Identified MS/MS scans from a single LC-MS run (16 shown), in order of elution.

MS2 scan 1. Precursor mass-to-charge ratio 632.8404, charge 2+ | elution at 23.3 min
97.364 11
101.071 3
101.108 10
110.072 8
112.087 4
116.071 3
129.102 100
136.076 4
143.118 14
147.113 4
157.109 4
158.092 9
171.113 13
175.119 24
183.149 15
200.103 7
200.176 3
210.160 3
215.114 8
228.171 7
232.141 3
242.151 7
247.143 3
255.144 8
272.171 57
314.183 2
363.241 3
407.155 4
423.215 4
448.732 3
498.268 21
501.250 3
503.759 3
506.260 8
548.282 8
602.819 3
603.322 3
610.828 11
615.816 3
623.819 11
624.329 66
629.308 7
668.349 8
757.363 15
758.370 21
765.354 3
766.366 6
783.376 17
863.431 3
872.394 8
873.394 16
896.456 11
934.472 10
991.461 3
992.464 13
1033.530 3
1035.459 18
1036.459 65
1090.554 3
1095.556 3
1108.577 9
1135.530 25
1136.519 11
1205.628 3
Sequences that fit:
- RVNFTGSTAVGR	90%
Assignments:
immonium R-NH3 112.09
y1-H2O 157.11
y1-NH3 158.09
y1 175.12
y2-NH3 215.11
y2 232.14
y3-NH3 314.18
b8-H2O 2+ 423.22
parent-NH3 2+ 624.33
b8 863.43
b9 934.47
y10-NH3 992.46
b10 1033.53
b11 1090.55
y11 1108.58
Apparently also in the isolation window: AVAQIDHNLER (2+), giving b2 171.11, b3 242.15, y5 668.35, y6 783.38, y7 896.46, y9 1095.56

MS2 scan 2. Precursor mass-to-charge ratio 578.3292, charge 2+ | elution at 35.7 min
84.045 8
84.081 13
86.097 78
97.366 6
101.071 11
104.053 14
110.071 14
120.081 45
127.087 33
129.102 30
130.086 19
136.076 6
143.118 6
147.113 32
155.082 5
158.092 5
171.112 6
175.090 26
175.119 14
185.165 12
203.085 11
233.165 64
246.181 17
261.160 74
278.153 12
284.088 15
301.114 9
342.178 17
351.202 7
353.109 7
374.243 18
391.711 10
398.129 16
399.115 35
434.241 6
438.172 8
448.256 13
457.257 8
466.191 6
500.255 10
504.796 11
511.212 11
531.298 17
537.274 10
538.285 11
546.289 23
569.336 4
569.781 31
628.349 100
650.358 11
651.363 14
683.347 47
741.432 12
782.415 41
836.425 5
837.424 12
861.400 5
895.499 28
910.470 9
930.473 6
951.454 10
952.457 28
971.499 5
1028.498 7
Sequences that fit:
- FLIVHGNEVK	99%
Assignments:
immonium E-H2O 84.05
immonium K-NH3 84.08
immonium L/I 86.10
immonium H 110.07
immonium F 120.08
y1-H2O 129.10
y1-NH3 130.09
y1 147.11
a2 233.17
y2 246.18
b2 261.16
GNE internal 301.11
y6 2+ 342.18
b3 374.24
y7 2+ 391.71
HGNE internal 438.17
y8 2+ 448.26
y9 2+ 504.80
y5 546.29
y6 683.35
y7 782.42
y8 895.50
b8 910.47
Apparently also in the isolation window: AMDGELGAYAR (2+), giving y1 175.12, b2 203.09, y5 537.27, y6 650.36, y8 836.43, y9 951.45

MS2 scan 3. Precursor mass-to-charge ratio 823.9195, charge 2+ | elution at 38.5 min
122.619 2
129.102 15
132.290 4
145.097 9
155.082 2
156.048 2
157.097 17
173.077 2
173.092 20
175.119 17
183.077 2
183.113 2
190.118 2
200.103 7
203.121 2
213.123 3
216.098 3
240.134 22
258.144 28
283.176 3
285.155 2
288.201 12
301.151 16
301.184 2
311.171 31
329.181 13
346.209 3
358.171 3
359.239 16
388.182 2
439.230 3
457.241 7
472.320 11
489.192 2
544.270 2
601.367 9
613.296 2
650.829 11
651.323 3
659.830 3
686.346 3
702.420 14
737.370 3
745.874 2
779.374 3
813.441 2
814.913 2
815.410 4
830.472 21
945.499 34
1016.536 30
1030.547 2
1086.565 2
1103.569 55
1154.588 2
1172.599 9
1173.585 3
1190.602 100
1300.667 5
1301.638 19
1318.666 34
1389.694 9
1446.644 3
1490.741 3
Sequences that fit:
- GVTAQSSADQTELALR	99%
Assignments:
a2 129.10
TA-CO internal 145.10
TA-H2O internal 155.08
b2 157.10
TA internal 173.09
y1 175.12
AQ internal 200.10
QS internal 216.10
b3-H2O 240.13
b3 258.14
y2 288.20
TAQ internal 301.15
b4-H2O 311.17
b4 329.18
y3 359.24
TAQS internal 388.18
b5-H2O 439.23
b5 457.24
y4 472.32
b6 544.27
y5 601.37
b7-H2O 613.30
y12-H2O 2+ 650.83
y12-NH3 2+ 651.32
y12 2+ 659.83
y13-H2O 2+ 686.35
y6 702.42
y14-NH3 2+ 737.37
y14 2+ 745.87
y7-NH3 813.44
parent-H2O 2+ 814.91
parent-NH3 2+ 815.41
y7 830.47
y8 945.50
y9 1016.54
y10 1103.57
y11-H2O 1172.60
y11-NH3 1173.59
y11 1190.60
y12-NH3 1301.64
y12 1318.67
y13 1389.69
y14 1490.74

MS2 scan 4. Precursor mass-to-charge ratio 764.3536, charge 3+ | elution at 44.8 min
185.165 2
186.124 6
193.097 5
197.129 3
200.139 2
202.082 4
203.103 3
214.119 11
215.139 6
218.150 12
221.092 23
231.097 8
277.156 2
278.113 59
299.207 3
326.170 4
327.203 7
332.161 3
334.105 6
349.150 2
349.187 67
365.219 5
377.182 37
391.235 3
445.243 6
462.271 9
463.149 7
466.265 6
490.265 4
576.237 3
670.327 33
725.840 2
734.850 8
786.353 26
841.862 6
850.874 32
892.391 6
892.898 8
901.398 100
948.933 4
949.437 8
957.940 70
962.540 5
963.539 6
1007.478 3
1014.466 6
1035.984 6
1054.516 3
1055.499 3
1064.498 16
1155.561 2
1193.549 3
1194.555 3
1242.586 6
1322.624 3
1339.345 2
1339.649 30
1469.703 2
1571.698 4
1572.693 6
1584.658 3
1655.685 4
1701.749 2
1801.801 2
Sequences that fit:
- YGGVITECEPSTSSREETFAK	90%
Assignments:
a2 193.10
IT-H2O internal 197.13
y2-H2O 200.14
TE-CO internal 203.10
GGV internal 214.12
IT internal 215.14
y2 218.15
b2 221.09
TE internal 231.10
b3 278.11
GGVI internal 327.20
TEC internal 334.11
a4 349.19
y3 365.22
b4 377.18
a5 462.27
TECE internal 463.15
y4 466.27
b5 490.27
y12 2+ 670.33
y13-H2O 2+ 725.84
y13 2+ 734.85
y14 2+ 786.35
y15-H2O 2+ 841.86
y15 2+ 850.87
y16-H2O 2+ 892.39
y16-H2O 2+ isotope 892.90
y16 2+ 901.40
y17-H2O 2+ 948.93
y17-H2O 2+ isotope 949.44
y17 2+ 957.94
y18 2+ 1007.48
y19 2+ 1035.98
y9 1054.52
y20-H2O 2+ 1055.50
y20 2+ 1064.50
y10 1155.56
y11 1242.59
y12-NH3 1322.62
y12 1339.65
y14 1571.70
y14 isotope 1572.69
y16 1801.80

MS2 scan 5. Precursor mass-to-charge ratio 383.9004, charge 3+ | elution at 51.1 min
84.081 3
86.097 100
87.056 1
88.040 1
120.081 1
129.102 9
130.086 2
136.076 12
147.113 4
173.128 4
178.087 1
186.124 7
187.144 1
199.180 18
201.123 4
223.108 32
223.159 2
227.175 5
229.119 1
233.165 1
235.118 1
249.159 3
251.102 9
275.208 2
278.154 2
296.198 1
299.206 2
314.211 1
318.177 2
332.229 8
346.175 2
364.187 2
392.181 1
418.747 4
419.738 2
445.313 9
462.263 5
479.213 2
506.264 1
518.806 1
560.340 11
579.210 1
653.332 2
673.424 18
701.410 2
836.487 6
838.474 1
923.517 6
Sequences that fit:
- ILSYLDIGKK	99%
Assignments:
immonium K-NH3 84.08
immonium L/I 86.10
immonium D 88.04
y1-H2O 129.10
y1-NH3 130.09
immonium Y 136.08
y1 147.11
LS-CO internal 173.13
GK internal 186.12
a2 199.18
LS internal 201.12
SY-CO internal 223.11
y4 2+ 223.16
b2 227.18
LD internal 229.12
SY internal 251.10
y2 275.21
b3-H2O 296.20
IGK internal 299.21
b3 314.21
y3 332.23
LSY-H2O internal 346.18
LSY internal 364.19
YLD internal 392.18
y7 2+ 418.75
y4 445.31
y8 2+ 462.26
SYLD internal 479.21
y9 2+ 518.81
y5 560.34
y6 673.42
y7 836.49
y8 923.52

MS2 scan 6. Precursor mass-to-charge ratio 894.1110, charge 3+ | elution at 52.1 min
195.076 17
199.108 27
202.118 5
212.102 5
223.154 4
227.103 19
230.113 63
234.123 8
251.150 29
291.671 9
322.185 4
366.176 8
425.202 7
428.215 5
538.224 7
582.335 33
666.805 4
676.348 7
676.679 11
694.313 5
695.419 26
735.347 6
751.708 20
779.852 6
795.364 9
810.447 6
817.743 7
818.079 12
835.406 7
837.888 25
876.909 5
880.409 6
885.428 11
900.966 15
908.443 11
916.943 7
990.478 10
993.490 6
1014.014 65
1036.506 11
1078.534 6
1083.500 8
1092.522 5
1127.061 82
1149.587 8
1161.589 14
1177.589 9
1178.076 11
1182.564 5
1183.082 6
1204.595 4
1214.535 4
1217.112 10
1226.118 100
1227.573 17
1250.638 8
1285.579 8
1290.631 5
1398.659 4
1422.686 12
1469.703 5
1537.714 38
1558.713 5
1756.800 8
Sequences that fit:
- TQPTPEPEPARSLDTSYDIPAAAPR	90%
Assignments:
PT internal 199.11
a2 202.12
b2-H2O 212.10
PE internal 227.10
b2 230.11
y6 2+ 291.67
PTPE internal 425.20
b4 428.22
y6 582.34
y7 695.42
y8 810.45
y23 3+ 817.74
y23 3+ isotope 818.08
b8 880.41
y17 2+ 900.97
y19 2+ 1014.01
y20 2+ 1078.53
y21 2+ 1127.06
y11 1161.59
y22 2+ 1177.59
b11 1204.60
y23-H2O 2+ 1217.11
y23 2+ 1226.12

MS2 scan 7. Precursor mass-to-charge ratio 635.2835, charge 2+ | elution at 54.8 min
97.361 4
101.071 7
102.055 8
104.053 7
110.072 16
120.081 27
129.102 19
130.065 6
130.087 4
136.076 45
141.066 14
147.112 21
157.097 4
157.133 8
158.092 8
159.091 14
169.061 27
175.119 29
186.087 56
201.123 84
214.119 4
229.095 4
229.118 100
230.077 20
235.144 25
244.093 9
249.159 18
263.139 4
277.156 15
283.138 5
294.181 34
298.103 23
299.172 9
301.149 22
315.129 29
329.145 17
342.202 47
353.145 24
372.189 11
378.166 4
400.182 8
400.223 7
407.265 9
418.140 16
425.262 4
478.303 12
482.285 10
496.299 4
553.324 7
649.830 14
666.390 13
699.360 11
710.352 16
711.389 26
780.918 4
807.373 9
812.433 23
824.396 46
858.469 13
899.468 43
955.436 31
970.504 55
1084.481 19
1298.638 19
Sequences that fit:
- ANEMNCEAIFK	90%
Assignments:
immonium E 102.06
immonium M 104.05
immonium F 120.08
y1-H2O 129.10
y1-NH3 130.09
y1 147.11
a2 158.09
b2-NH3 169.06
b2 186.09
y2-NH3 277.16
y2 294.18
b3-NH3 298.10
b3 315.13
y3 407.27
NCEA internal 418.14
y4 478.30
y6 710.35
y7-NH3 807.37
y7 824.40
y8 955.44
y9 1084.48

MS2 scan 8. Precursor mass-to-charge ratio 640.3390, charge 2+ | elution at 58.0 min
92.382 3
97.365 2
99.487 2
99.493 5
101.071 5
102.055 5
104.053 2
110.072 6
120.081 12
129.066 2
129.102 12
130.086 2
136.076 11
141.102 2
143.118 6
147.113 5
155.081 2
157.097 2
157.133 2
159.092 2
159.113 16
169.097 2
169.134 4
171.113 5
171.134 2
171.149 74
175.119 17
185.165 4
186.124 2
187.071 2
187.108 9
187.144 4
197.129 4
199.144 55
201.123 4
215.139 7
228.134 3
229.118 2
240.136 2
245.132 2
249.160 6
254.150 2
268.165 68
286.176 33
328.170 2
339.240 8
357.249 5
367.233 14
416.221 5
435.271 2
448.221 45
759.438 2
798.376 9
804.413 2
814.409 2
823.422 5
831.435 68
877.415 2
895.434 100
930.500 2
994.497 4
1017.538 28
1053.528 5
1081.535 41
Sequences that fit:
- VVSVPSM[+15.9949]ELFR	99%
Assignments:
immonium E 102.06
immonium M 104.05
immonium F 120.08
VS-CO internal 159.11
VS-H2O internal 169.10
VP-CO internal 169.13
a2 171.15
y1 175.12
VS internal 187.11
VP internal 197.13
b2 199.14
b3-H2O 268.17
b3 286.18
b4-H2O 367.23
y7-CH4SO 2+ 416.22
y3 435.27
y7 2+ 448.22
y6 798.38
y7-CH4SO 831.44
y7-H2O 877.42
y7 895.43
y8-CH4SO 930.50
y8 994.50
y9-CH4SO 1017.54
y9 1081.54

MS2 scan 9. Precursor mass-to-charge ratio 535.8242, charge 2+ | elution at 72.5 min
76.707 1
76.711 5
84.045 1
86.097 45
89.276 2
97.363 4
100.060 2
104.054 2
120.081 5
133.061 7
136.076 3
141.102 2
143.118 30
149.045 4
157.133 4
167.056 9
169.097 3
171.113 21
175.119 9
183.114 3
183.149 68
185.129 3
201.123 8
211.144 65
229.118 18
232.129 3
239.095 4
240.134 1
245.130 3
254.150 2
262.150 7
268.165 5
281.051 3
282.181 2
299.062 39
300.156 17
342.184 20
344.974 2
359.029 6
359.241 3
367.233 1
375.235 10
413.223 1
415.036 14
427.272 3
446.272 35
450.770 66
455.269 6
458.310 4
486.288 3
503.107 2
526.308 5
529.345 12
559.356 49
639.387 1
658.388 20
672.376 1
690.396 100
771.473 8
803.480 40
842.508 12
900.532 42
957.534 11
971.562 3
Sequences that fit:
- VAPLMLAISR	99%
Assignments:
immonium L/I 86.10
immonium M 104.05
AP-CO internal 141.10
a2 143.12
LA-CO internal 157.13
AP internal 169.10
b2 171.11
y1 175.12
IS-H2O internal 183.11
PL-CO internal 183.15
LA internal 185.13
IS internal 201.12
PL internal 211.14
LM internal 245.13
y2 262.15
b3 268.17
APL internal 282.18
PLM internal 342.18
y3 375.24
APLM internal 413.22
y4 446.27
y8 2+ 450.77
PLML internal 455.27
y9 2+ 486.29
PLMLA internal 526.31
y5 559.36
PLMLAI internal 639.39
y6 690.40
y7 803.48
y8 900.53
y9 971.56

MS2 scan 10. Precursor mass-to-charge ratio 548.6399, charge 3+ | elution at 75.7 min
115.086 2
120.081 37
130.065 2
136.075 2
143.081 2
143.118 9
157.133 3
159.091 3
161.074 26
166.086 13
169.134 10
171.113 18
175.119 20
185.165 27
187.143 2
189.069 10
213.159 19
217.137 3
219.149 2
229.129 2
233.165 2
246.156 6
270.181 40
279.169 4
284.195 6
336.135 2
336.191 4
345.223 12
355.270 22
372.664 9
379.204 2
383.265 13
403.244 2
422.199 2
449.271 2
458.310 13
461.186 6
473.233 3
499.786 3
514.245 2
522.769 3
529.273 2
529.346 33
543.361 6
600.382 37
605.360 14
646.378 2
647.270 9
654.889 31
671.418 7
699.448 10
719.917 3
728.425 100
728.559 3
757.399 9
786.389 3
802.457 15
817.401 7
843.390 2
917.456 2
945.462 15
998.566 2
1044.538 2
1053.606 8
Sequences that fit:
- GMFVRPEQVAALVAR	99%
Assignments:
AA-CO internal 115.09
immonium F 120.08
AA internal 143.08
VA-CO internal 143.12
a2 161.07
VA internal 171.11
y1 175.12
LV-CO internal 185.17
b2 189.07
LV internal 213.16
y2-NH3 229.13
y2 246.16
ALV internal 284.20
b3 336.14
y3 345.22
FVR internal 403.24
y4 458.31
b8 2+ 473.23
b9 2+ 522.77
y5 529.35
y6 600.38
y11 2+ 605.36
y12-NH3 2+ 646.38
y12 2+ 654.89
y7 699.45
y13-NH3 2+ 719.92
y13 2+ 728.43
b7 817.40
b8 945.46
b9 1044.54
y10 1053.61

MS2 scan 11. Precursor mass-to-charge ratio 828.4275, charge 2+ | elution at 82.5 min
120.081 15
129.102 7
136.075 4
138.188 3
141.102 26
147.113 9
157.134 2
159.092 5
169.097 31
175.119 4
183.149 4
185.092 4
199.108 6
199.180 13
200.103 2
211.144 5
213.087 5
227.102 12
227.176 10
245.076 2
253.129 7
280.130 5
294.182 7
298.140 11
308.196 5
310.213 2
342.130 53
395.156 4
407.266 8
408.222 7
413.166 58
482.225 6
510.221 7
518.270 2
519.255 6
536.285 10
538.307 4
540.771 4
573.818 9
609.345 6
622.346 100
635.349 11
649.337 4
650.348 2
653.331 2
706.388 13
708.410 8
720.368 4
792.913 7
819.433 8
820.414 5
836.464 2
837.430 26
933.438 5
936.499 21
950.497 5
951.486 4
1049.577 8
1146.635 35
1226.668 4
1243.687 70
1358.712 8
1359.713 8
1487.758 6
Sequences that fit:
- APEDPPLVMAVQNFK	99%
Assignments:
immonium F 120.08
y1-H2O 129.10
a2 141.10
y1 147.11
b2 169.10
PL-CO internal 183.15
DP-CO internal 185.09
PE-CO internal 199.11
PL internal 211.14
DP internal 213.09
PE internal 227.10
ED internal 245.08
b3-H2O 280.13
y2 294.18
b3 298.14
PPL internal 308.20
PLV internal 310.21
PED internal 342.13
b4-H2O 395.16
PPLV internal 407.27
y3 408.22
b4 413.17
a5 482.23
b5 510.22
y4-H2O 518.27
y4-NH3 519.26
y4 536.29
PPLVM internal 538.31
y10 2+ 573.82
PPLVMA internal 609.35
y11 2+ 622.35
y5 635.35
y6 706.39
y14 2+ 792.91
b8 819.43
y7 837.43
y8 936.50
y9 1049.58
y10 1146.64
y11-NH3 1226.67
y11 1243.69
y12 1358.71
y12 isotope 1359.71
y13 1487.76

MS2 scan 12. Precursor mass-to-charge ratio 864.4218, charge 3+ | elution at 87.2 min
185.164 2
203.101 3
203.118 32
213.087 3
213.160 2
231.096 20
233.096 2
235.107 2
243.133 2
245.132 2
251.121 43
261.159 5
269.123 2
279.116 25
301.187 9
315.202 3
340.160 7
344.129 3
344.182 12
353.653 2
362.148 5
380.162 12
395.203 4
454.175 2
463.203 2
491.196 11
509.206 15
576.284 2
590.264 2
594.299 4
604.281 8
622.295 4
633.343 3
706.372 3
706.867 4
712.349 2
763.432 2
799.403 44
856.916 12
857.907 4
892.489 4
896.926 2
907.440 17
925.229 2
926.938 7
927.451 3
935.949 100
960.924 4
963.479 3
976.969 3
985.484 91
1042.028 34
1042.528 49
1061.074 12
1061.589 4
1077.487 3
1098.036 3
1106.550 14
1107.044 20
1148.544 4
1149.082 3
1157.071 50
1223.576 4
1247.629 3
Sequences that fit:
- FMTEIVGTDGEFTRDEISFQLR	99%
Assignments:
IV-CO internal 185.16
TE-CO internal 203.10
TE-H2O internal 213.09
IV internal 213.16
TE internal 231.10
MT internal 233.10
SF internal 235.11
EI internal 243.13
a2 251.12
b2 279.12
TEI internal 344.18
b3 380.16
b4-H2O 491.20
b4 509.21
a5 594.30
b5-H2O 604.28
b5 622.30
y11 2+ 706.37
y13 2+ 799.40
y14 2+ 856.92
y7 892.49
y15 2+ 907.44
y16-H2O 2+ 926.94
y16 2+ 935.95
y17-NH3 2+ 976.97
y17 2+ 985.48
y18 2+ 1042.03
y18 2+ isotope 1042.53
y19-NH3 2+ 1098.04
y19 2+ 1106.55
y19 2+ isotope 1107.04
y20 2+ 1157.07
y10-NH3 1247.63

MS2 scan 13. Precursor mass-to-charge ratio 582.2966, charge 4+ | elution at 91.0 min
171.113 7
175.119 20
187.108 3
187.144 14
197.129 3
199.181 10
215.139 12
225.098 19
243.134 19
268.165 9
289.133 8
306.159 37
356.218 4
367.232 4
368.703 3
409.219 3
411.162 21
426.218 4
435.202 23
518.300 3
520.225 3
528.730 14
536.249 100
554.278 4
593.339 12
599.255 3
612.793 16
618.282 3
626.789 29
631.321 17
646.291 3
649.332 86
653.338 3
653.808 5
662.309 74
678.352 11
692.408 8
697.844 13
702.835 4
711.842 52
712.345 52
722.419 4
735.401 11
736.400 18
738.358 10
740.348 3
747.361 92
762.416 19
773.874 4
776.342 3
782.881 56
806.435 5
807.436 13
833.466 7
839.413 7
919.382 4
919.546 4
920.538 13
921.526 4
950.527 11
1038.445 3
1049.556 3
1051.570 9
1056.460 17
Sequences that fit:
- HSGEPYFTHPVAVAAILTEMR	99%
Assignments:
VA internal 171.11
y1 175.12
LT-CO internal 187.14
PV internal 197.13
LT internal 215.14
b2 225.10
PVA internal 268.17
y2-NH3 289.13
y2 306.16
PVAV internal 367.23
b4 411.16
y3 435.20
b9 2+ 528.73
y4 536.25
b11 2+ 626.79
b18 3+ 631.32
y5 649.33
b12 2+ 662.31
b13-H2O 2+ 702.84
b13 2+ 711.84
b13 2+ isotope 712.35
b14-H2O 2+ 738.36
b14 2+ 747.36
y6 762.42
b15-H2O 2+ 773.87
b15 2+ 782.88
b9-H2O 1038.45
b9 1056.46

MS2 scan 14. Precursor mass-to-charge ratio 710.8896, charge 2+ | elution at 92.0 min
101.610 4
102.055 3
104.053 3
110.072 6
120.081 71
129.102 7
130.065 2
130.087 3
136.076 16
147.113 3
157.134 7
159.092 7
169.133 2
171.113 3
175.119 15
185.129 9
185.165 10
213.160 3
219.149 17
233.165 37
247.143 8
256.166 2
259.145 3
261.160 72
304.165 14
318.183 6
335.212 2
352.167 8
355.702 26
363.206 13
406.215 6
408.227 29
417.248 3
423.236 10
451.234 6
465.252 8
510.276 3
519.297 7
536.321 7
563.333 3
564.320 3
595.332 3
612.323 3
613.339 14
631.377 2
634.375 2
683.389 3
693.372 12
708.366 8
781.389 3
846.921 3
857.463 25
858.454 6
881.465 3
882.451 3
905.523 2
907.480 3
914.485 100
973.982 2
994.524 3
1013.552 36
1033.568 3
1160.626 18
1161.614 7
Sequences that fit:
- FLFVGFPPAAAGAR	99%
Assignments:
immonium F 120.08
y1 175.12
FV-CO internal 219.15
a2 233.17
FV internal 247.14
b2 261.16
FVG internal 304.17
y8 2+ 355.70
b3 408.23
LFVG internal 417.25
FVGF internal 451.23
a5 536.32
b5 564.32
y7 613.34
b6-H2O 693.37
y9 857.46
y10 914.49
y11 1013.55
y12 1160.63

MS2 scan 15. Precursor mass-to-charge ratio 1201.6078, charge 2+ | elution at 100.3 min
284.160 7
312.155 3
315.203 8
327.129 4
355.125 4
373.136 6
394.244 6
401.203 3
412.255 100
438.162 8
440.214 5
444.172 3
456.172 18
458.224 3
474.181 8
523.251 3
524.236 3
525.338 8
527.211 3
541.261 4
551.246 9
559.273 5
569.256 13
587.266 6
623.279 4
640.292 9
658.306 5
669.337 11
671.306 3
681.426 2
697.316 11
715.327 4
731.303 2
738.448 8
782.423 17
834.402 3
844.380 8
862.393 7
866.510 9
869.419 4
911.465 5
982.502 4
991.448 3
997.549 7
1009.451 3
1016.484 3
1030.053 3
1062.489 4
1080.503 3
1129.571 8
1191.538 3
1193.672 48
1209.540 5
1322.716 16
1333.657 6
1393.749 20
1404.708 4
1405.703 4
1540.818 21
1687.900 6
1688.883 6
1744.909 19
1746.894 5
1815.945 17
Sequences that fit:
- EGADTIAGFFAEPVMGAGGVIPPAK	99%
Assignments:
y3 315.20
b4-H2O 355.13
b4 373.14
y4-H2O 394.24
ADTI internal 401.20
y4 412.26
b5-H2O 456.17
b5 474.18
y5 525.34
a6 559.27
b6-H2O 569.26
b6 587.27
b7-H2O 640.29
b7 658.31
y7 681.43
b8-H2O 697.32
b8 715.33
y8 738.45
a9 834.40
b9-H2O 844.38
b9 862.39
y10 866.51
b10-H2O 991.45
y11 997.55
b11-H2O 1062.49
b11 1080.50
b12-H2O 1191.54
y13 1193.67
b12 1209.54
y14 1322.72
y15 1393.75
y16 1540.82
y17 1687.90
y18 1744.91
y19 1815.95

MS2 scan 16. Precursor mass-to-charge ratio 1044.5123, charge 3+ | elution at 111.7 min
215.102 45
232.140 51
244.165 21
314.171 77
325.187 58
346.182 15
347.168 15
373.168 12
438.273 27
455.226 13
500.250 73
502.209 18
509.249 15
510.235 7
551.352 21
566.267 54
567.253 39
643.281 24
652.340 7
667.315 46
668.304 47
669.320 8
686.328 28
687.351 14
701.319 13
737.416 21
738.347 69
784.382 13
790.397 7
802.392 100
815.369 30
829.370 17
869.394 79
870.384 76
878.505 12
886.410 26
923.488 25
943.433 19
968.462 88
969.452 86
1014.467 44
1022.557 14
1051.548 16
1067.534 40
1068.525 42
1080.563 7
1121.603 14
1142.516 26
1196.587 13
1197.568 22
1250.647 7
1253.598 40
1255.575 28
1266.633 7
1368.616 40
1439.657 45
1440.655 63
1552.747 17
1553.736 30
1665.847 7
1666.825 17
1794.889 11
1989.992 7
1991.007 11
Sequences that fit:
- DVVWWEAGAQPVQLLADGEVVMATGYNGR	99%
Assignments:
b2 215.10
y2 232.14
b3 314.17
QPV internal 325.19
y3 346.18
WW internal 373.17
PVQL internal 438.27
b4 500.25
WWE internal 502.21
y4 509.25
PVQLL internal 551.35
y5 566.27
y6 667.32
b5 686.33
y7 738.35
b6 815.37
y8 869.39
b7 886.41
b8 943.43
y9 968.46
b9 1014.47
y10 1067.53
b10 1142.52
y11 1196.59
y12 1253.60
y13 1368.62
y14 1439.66
y14 isotope 1440.66
y15 1552.75
y16 1665.85
y19 1989.99
y19 isotope 1991.01

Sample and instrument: The sample was taken from Paracoccus denitrificans SD1. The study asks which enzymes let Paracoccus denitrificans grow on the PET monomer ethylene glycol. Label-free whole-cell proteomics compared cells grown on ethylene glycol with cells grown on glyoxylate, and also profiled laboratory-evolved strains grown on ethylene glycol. The sample: material: cells. Cleavage enzyme: trypsin. For these measurements the instrument was Orbitrap Exploris 480 and fragmentation was done by HCD.